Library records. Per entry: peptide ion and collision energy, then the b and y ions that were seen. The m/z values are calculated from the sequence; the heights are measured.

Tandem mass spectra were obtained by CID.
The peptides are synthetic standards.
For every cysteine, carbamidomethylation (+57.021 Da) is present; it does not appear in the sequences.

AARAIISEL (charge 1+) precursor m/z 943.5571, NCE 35
> 299.183[100] "b_3"
> 348.177[8] "y_3"
> 370.220[54] "b_4"
> 461.261[14] "y_4"
> 483.304[85] "b_5"
> 574.345[4] "y_5"
> 596.388[105] "b_6"
> 645.382[6] "y_6"
> 683.420[138] "b_7"
> 801.483[125] "y_7"
> 812.462[999] "b_8"
> 872.520[26] "y_8"

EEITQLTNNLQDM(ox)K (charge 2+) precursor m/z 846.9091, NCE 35
> 259.092[29] "b_2"
> 294.148[134] "y_2"
> 372.177[46] "b_3"
> 409.175[313] "y_3"
> 439.705[5] "y_7^2+"
> 473.224[58] "b_4"
> 490.229[7] "y_8^2+"
> 537.234[268] "y_4"
> 546.771[6] "y_9^2+"
> 601.283[120] "b_5"
> 610.801[33] "y_10^2+"
> 650.318[180] "y_5"
> 661.324[258] "y_11^2+"
> 714.367[201] "b_6"
> 717.867[152] "y_12^2+"
> 764.361[287] "y_6"
> 782.388[12] "y_13^2+"
> 815.415[178] "b_7"
> 878.404[469] "y_7"
> 929.457[54] "b_8"
> 979.451[999] "y_8"
> 1043.500[64] "b_9"
> 1092.535[629] "y_9"
> 1156.584[186] "b_10"
> 1220.594[203] "y_10"
> 1284.643[210] "b_11"
> 1321.642[232] "y_11"
> 1399.670[99] "b_12"
> 1434.726[13] "y_12"
> 1546.705[56] "b_13"

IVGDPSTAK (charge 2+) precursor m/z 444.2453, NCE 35
> 147.113[2] "y_1"
> 213.160[302] "b_2"
> 218.150[1] "y_2"
> 252.145[1] "y_5^2+"
> 270.181[10] "b_3"
> 319.198[1] "y_3"
> 338.169[1] "y_7^2+"
> 385.208[78] "b_4"
> 387.703[17] "y_8^2+"
> 406.230[1] "y_4"
> 482.261[1] "b_5"
> 503.282[144] "y_5"
> 569.293[2] "b_6"
> 618.309[16] "y_6"
> 670.341[1] "b_7"
> 675.331[999] "y_7"
> 741.378[4] "b_8"
> 774.399[54] "y_8"

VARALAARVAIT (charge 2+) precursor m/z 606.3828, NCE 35
> 233.150[20] "y_2"
> 304.187[2] "y_3"
> 327.208[125] "b_7^2+"
> 327.214[125] "b_3"
> 351.219[1] "y_7^2+"
> 398.251[42] "b_4"
> 403.255[3] "y_4"
> 405.259[266] "b_8^2+"
> 454.793[53] "b_9^2+"
> 490.312[496] "b_10^2+"
> 511.335[59] "b_5"
> 521.330[75] "y_10^2+"
> 546.854[999] "b_11^2+"
> 556.849[85] "y_11^2+"
> 559.356[36] "y_5"
> 582.372[73] "b_6"
> 630.393[84] "y_6"
> 653.409[72] "b_7"
> 701.430[170] "y_7"
> 809.510[12] "b_8"
> 814.515[156] "y_8"
> 885.552[376] "y_9"
> 908.579[3] "b_9"
> 979.616[25] "b_10"
> 1041.653[2] "y_10"
> 1092.700[5] "b_11"
> 1112.690[2] "y_11"

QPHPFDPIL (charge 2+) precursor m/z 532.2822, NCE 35
> 226.119[11] "b_2"
> 245.186[33] "y_2"
> 304.153[8] "b_5^2+"
> 342.239[207] "y_3"
> 363.178[17] "b_3"
> 410.193[280] "b_7^2+"
> 419.727[4] "y_7^2+"
> 457.266[240] "y_4"
> 460.230[7] "b_4"
> 466.735[999] "b_8^2+"
> 468.253[12] "y_8^2+"
> 604.334[5] "y_5"
> 607.299[31] "b_5"
> 701.387[29] "y_6"
> 722.326[133] "b_6"
> 819.378[183] "b_7"
> 838.446[17] "y_7"
> 932.462[187] "b_8"
> 935.499[2] "y_8"

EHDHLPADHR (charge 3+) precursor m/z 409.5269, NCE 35
> 156.593[44] "y_2^2+"
> 175.119[115] "y_1"
> 214.106[17] "y_3^2+"
> 260.101[8] "b_4^2+"
> 267.109[46] "b_2"
> 298.151[999] "y_5^2+"
> 312.178[680] "y_2"
> 316.643[304] "b_5^2+"
> 354.693[187] "y_6^2+"
> 365.169[111] "b_6^2+"
> 382.136[76] "b_3"
> 427.205[177] "y_3"
> 458.201[404] "b_8^2+"
> 480.736[181] "y_8^2+"
> 498.242[109] "y_4"
> 519.195[196] "b_4"
> 526.731[103] "b_9^2+"
> 549.265[40] "y_9^2+"
> 595.295[416] "y_5"
> 632.279[330] "b_5"
> 708.379[7] "y_6"